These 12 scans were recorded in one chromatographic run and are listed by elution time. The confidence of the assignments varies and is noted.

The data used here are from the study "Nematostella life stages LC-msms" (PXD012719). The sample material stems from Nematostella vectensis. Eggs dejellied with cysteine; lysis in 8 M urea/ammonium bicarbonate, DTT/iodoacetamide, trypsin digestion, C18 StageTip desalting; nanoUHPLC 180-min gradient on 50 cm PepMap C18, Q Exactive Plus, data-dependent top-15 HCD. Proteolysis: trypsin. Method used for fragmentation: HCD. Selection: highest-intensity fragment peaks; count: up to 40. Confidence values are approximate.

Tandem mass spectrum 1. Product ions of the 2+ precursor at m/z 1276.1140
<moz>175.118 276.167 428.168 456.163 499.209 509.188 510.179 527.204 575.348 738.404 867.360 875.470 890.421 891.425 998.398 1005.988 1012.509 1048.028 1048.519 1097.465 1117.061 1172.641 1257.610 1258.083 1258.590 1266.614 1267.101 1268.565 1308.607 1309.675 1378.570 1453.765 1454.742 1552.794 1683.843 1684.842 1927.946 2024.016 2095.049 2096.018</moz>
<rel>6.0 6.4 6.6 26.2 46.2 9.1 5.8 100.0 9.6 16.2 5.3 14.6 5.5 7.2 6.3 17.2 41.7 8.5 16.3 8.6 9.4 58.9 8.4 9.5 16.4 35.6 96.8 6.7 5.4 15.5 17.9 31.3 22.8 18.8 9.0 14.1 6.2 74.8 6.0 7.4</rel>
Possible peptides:
#1 C[+57.0215]GTHAPGWMVGSHPSLHYSLVTR via the M+1 peak | very strong, 99%
Intensity explained: 81%
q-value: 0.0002
Order not fixed by the main ion series: C1-H4, P6-W8, G11-H13, P14-L16, S19-V21
Peak annotations: 175.118 (y1); 276.167 (y2); 575.348 (y5); 738.404 (y6); 875.470 (y7); 1172.641 (y10); 1453.765 (y13); 1552.794 (y14); 1683.843 (y15); 2024.016 (y18); 1012.509 (y18++); 2095.049 (y19); 1048.028 (y19++); 456.163 (b4); 527.204 (b5); 867.360 (b8); 998.398 (b9); 1097.465 (b10); 1378.570 (b13); 509.188 (b5-H2O); 428.168 (a4); 499.209 (a5); 1266.614 (precursor-H2O++); 1267.101 (precursor-NH3++); 1684.842 (y15 13C)

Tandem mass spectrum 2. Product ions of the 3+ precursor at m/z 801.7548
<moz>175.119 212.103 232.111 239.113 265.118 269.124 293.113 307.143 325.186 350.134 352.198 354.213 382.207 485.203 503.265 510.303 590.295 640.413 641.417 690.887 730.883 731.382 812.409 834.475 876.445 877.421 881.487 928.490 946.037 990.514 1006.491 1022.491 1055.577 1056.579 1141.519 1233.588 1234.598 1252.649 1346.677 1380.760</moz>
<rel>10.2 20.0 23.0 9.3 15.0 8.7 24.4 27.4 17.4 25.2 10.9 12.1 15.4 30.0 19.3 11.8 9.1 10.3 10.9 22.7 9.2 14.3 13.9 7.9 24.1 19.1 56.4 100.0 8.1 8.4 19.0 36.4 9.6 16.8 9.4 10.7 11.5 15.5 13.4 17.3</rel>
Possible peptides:
#1 YEGYKPGGGIPNIKPIQSPVC[+57.0215]K via the M+1 peak | strong, 90%
Intensity explained: 64%
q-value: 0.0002
From protein: Uncharacterized protein (NEMVEDRAFT_v1g243071, A7S5U8)
Position in protein: 42-63
Order not fixed by the main ion series: Y1-E2, Y4-K5, P6-I10, P11-N12, P15-Q17, P19-V20, C21-K22
Peak annotations: 307.143 (y2); 503.265 (y4); 590.295 (y5); 928.490 (y8); 1056.579 (y9); 1380.760 (y12); 690.887 (y12++); 881.487 (y17++); 1055.577 (y20++); 293.113 (b2); 350.134 (b3); 1022.491 (b10); 1233.588 (b12); 1346.677 (b13); 990.514 (b19-NH3++); 265.118 (a2); 212.103 (int(PN)); 269.124 (int(PGGG)); 325.186 (int(IPN)); 382.207 (int(GIPN)); 1234.598 (b12 13C)

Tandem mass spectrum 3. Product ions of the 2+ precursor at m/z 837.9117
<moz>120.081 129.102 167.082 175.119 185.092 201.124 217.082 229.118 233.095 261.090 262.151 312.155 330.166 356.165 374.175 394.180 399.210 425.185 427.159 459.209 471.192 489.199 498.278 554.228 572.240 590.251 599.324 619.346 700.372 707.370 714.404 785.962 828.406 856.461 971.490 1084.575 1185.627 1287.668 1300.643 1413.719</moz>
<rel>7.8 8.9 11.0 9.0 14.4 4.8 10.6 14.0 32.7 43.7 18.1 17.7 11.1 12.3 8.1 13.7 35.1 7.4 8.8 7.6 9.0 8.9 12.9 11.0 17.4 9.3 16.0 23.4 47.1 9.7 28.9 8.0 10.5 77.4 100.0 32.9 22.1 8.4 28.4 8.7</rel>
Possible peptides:
#1 EMLDTIDGVTTVHSR via the M+1 peak | very strong, 99%
Intensity explained: 80%
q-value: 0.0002
From protein: 26S proteasome non-ATPase regulatory subunit 13 (NEMVEDRAFT_v1g79078, A7RF73)
Position in protein: 140-154
Order not fixed by the main ion series: E1-M2, G8-V9
Peak annotations: 175.119 (y1); 262.151 (y2); 399.210 (y3); 498.278 (y4); 599.324 (y5); 700.372 (y6); 856.461 (y8); 971.490 (y9); 1084.575 (y10); 1185.627 (y11); 1300.643 (y12); 1413.719 (y13); 707.370 (y13++); 261.090 (b2); 374.175 (b3); 489.199 (b4); 590.251 (b5); 356.165 (b3-H2O); 471.192 (b4-H2O); 572.240 (b5-H2O); 233.095 (a2); 828.406 (precursor-H2O++); 201.124 (int(VT)); 217.082 (int(DT)); 229.118 (int(LD)); 312.155 (int(LDT-H2O)); 330.166 (int(LDT))

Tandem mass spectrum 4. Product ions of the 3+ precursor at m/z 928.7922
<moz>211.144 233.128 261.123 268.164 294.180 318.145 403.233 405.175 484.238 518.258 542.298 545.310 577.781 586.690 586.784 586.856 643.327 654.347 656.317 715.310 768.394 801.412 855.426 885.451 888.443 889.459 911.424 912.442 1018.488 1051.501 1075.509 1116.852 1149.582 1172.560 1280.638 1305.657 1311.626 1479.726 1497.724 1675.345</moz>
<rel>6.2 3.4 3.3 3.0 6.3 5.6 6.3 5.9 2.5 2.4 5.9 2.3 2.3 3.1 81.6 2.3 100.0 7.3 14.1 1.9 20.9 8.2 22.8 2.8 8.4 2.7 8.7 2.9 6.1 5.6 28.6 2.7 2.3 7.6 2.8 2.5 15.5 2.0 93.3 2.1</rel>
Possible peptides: none found

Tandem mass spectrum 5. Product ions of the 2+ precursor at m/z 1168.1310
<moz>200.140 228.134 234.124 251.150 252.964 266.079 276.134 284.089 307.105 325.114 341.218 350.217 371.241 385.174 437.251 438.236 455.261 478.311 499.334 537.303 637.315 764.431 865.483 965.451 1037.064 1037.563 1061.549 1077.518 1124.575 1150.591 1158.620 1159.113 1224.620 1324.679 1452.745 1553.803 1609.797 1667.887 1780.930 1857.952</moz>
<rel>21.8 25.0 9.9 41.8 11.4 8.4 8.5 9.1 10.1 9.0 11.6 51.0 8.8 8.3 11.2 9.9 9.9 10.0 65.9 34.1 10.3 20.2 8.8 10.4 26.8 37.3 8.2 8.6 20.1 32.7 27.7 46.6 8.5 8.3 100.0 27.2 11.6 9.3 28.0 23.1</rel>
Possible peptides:
#1 QVLNVNLTPSVGTYSFDPVRK via the M+1 peak | strong, 90%
Intensity explained: 53%
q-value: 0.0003
From protein: MHD domain-containing protein (NEMVEDRAFT_v1g190793, A7SKH6)
Position in protein: 315-335
Order not fixed by the main ion series: Q1-V2, N6-L7, P9-D17, P18-K21
Peak annotations: 499.334 (y4); 1452.745 (y13); 1553.803 (y14); 1780.930 (y16); 228.134 (b2); 341.218 (b3); 455.261 (b4); 437.251 (b4-H2O); 438.236 (b4-NH3); 537.303 (b5-NH3); 764.431 (b7-NH3); 865.483 (b8-NH3); 200.140 (a2); 1158.620 (precursor-H2O++); 1159.113 (precursor-NH3++)

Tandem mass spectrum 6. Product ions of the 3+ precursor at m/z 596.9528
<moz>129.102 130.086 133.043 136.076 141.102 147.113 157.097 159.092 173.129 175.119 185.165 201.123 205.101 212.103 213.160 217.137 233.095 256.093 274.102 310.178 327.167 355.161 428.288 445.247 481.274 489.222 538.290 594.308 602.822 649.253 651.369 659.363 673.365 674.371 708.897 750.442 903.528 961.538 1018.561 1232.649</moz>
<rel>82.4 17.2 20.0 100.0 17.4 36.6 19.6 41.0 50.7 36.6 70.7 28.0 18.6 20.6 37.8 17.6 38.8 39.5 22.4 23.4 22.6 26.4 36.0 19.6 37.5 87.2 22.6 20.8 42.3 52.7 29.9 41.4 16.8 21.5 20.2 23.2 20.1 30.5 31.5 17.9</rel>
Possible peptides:
#1 VSIALYYESLC[+57.0215]PGC[+57.0215]R via the M+1 peak | weak, 60%
Peak annotations: 175.119 (y1); 489.222 (y4); 649.253 (y5); 133.043 (imm. C(cam)); 136.076 (imm. Y)

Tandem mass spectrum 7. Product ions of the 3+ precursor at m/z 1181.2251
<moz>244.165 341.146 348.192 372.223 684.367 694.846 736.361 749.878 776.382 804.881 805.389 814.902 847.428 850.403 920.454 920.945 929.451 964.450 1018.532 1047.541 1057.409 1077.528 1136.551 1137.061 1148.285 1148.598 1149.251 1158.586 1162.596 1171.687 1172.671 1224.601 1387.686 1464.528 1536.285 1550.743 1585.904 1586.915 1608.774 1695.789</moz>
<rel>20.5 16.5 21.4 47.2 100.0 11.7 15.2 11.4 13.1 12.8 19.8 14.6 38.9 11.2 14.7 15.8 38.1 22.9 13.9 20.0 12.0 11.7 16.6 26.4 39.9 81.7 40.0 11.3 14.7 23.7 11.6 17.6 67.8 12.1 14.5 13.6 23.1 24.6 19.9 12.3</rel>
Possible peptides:
#1 AIYLSGWQVAADNN[+0.9840]EAGQTYPDQSLYPANSAPK via the M+1 peak | very weak, 30%
#2 AIYLSGWQVAADN[+0.9840]NEAGQTYPDQSLYPANSAPK via the M+1 peak | very weak, 30%
#3 AIYLSGWQVAADNNEAGQTYPDQSLYPANSAPK via the M+2 peak | very weak, 15%
#4 AIYLSGWQVAADNNEAGQ[+0.9840]TYPDQSLYPANSAPK via the M+1 peak | very weak, 5%
The 1 Da shift has two readings: isotope or deamidation.
From protein: isocitrate lyase (NEMVEDRAFT_v1g179675, A7RM89)
Position in protein: 77-109
Peak annotations, taking the likeliest candidate: 244.165 (y2); 684.367 (y7); 847.428 (y8); 1047.541 (y10); 1387.686 (y13); 1550.743 (y14); 348.192 (b3); 1018.532 (b9); 1158.586 (y11-NH3); 341.146 (int(PDQ))

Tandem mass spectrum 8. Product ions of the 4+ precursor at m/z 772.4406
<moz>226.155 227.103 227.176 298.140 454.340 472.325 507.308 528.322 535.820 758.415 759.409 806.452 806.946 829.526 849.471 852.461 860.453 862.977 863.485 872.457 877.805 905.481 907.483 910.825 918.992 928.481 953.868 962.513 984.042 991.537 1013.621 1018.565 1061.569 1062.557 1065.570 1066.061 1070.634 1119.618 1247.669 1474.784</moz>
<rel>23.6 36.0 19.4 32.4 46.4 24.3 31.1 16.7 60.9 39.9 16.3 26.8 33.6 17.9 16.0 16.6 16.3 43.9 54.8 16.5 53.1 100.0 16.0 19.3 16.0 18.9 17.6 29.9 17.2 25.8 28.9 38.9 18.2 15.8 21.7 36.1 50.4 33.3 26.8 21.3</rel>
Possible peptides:
#1 LLKVPKQGPC[+57.0215]FLTELIQTIFTEQRPK via the M+2 peak | strong, 95%
Intensity explained: 48%
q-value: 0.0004
From protein: Vitellogenin (NEMVEDRAFT_v1g205229, A7S177)
Position in protein: 414-439
Order not fixed by the main ion series: P5-P9, C10-L12, T13-E14, T21-E22, Q23-K26
Peak annotations: 528.322 (y4); 758.415 (y6); 905.481 (y7); 1018.565 (y8); 1119.618 (y9); 1247.669 (y10); 852.461 (y14++); 1062.557 (y17++); 877.805 (y22+++); 910.825 (y23+++); 227.176 (b2); 454.340 (b4); 806.452 (b14++); 862.977 (b15++); 226.155 (y2-H2O); 863.485 (b15++ 13C)

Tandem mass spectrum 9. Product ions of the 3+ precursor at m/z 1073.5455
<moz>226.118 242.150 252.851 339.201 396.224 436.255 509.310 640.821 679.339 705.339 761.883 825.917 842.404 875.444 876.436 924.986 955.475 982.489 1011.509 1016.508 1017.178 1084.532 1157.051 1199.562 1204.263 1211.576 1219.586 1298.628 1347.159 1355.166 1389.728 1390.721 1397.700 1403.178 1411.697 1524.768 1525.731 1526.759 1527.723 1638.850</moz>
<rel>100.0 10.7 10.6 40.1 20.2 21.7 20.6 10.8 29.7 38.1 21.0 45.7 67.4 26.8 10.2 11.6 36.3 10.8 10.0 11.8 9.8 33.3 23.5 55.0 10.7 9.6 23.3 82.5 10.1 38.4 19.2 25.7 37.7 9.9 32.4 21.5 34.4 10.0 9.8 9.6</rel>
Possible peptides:
#1 GLPQLGTLGAGNHYAEIQVVDEIYNEFAAK via the M+1 peak | strong, 90%
Intensity explained: 72%
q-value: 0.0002
From protein: RNA-splicing ligase RtcB homolog (v1g198406, A7RKF6)
Position in protein: 215-244
Order not fixed by the main ion series: G1-L2, P3-Q4, G6-L8, G9-E16, N25-E26, F27-K30
Peak annotations: 436.255 (y4); 679.339 (y6); 842.404 (y7); 955.475 (y8); 1084.532 (y9); 1199.562 (y10); 1298.628 (y11); 1397.700 (y12); 1525.731 (y13); 1638.850 (y14); 1219.586 (y22++); 1355.166 (y25++); 1411.697 (y26++); 1016.508 (y28+++); 396.224 (b4); 509.310 (b5); 640.821 (y11-H2O++); 875.444 (y15-H2O++); 1403.178 (y26-NH3++); 1527.723 (b29-NH3++); 226.118 (int(PQ)); 242.150 (int(QL)); 339.201 (int(LPQ))

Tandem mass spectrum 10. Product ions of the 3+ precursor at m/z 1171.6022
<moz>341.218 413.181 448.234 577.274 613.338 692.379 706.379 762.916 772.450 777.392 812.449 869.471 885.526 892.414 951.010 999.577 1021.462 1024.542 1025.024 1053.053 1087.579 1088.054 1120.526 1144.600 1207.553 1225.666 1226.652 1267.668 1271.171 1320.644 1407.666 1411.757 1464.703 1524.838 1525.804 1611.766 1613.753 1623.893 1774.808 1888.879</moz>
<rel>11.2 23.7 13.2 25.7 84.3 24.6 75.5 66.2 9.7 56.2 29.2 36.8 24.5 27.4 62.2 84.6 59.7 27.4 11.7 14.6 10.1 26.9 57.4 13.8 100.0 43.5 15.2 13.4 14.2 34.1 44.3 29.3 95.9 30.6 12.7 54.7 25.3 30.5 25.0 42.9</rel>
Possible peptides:
#1 AIVHTHLLNPEWLVNYFGSLSVEDSLEC[+57.0215]LR via the M+1 peak | very strong, 99%
Intensity explained: 92%
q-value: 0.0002
From protein: Clathrin heavy chain (NEMVEDRAFT_v1g163153, A7RVC0)
Position in protein: 640-669
Order not fixed by the main ion series: A1-L7, P10-E11, S25-L26, C28-R30
Peak annotations: 448.234 (y3); 577.274 (y4); 777.392 (y6); 892.414 (y7); 1021.462 (y8); 1120.526 (y9); 1207.553 (y10); 1320.644 (y11); 1407.666 (y12); 1464.703 (y13); 1611.766 (y14); 1774.808 (y15); 1888.879 (y16); 772.450 (b7); 885.526 (b8); 999.577 (b9); 1225.666 (b11); 613.338 (b11++); 1411.757 (b12); 706.379 (b12++); 1524.838 (b13); 762.916 (b13++); 1623.893 (b14); 812.449 (b14++); 869.471 (b15++); 951.010 (b16++); 1024.542 (b17++); 1053.053 (b18++); 1087.579 (b19-H2O++); 1088.054 (b19-NH3++); 1144.600 (b20-NH3++); 341.218 (int(LLN)); 413.181 (int(PEW))

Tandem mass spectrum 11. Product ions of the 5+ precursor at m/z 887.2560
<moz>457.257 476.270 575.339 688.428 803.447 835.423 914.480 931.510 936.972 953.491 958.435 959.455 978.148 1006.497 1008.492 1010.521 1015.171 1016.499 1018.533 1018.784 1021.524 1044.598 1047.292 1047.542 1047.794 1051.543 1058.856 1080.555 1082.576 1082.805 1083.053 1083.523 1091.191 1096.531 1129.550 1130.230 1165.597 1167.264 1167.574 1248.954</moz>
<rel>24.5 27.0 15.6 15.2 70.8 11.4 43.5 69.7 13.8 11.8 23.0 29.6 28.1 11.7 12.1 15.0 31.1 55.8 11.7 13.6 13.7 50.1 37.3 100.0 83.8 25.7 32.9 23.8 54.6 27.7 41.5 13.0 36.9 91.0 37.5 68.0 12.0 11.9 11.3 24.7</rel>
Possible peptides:
#1 NMNANLRMQFLGYHLNIAEVGARMEGLQDVIQDIVSEIK via the M+2 peak | weak, 40%
#2 NMNANLRMQFLGYHLNIAEVGARMEGLQ[+0.9840]DVIQDIVSEIK via the M+1 peak | very weak, 30%
#3 N[+0.9840]MNANLRMQFLGYHLNIAEVGARMEGLQDVIQDIVSEIK via the M+1 peak | very weak, 5%
The 1 Da shift has two readings: isotope or deamidation.
Peak annotations, taking the likeliest candidate: 476.270 (y4); 575.339 (y5); 688.428 (y6); 803.447 (y7); 931.510 (y8); 1044.598 (y9); 959.455 (b16++); 1051.543 (b18++); 1165.597 (b20++); 1096.531 (b29+++); 1129.550 (b30+++); 1167.264 (b31+++); 914.480 (y8-NH3); 457.257 (y8-H2O++)

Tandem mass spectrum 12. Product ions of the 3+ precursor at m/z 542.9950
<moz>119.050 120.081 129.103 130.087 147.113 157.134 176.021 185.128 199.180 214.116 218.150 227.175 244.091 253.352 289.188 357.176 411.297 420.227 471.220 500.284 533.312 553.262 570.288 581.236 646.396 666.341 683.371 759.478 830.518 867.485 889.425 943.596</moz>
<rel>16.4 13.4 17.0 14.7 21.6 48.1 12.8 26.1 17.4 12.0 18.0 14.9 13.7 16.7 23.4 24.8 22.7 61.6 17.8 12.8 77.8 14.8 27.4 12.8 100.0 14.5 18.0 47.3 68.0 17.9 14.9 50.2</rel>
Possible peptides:
#1 VGGLNEIIAILLMAAK via the M+1 peak | very strong, 99%
Intensity explained: 87%
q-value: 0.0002
From protein: Mitochondrial enolase superfamily member 1 (NEMVEDRAFT_v1g157829, A7RF96)
Position in protein: 329-344
Order not fixed by the main ion series: V1-G3, L4-E6
Peak annotations: 147.113 (y1); 218.150 (y2); 289.188 (y3); 420.227 (y4); 533.312 (y5); 646.396 (y6); 759.478 (y7); 830.518 (y8); 943.596 (y9); 214.116 (b3); 570.288 (b6); 683.371 (b7); 867.485 (b9); 130.087 (y1-NH3); 553.262 (b6-NH3); 666.341 (b7-NH3); 129.103 (a2); 157.134 (int(IA-CO)); 185.128 (int(IA)); 199.180 (int(II-CO)); 227.175 (int(II)); 244.091 (int(NE)); 357.176 (int(LNE)); 411.297 (int(IIAI))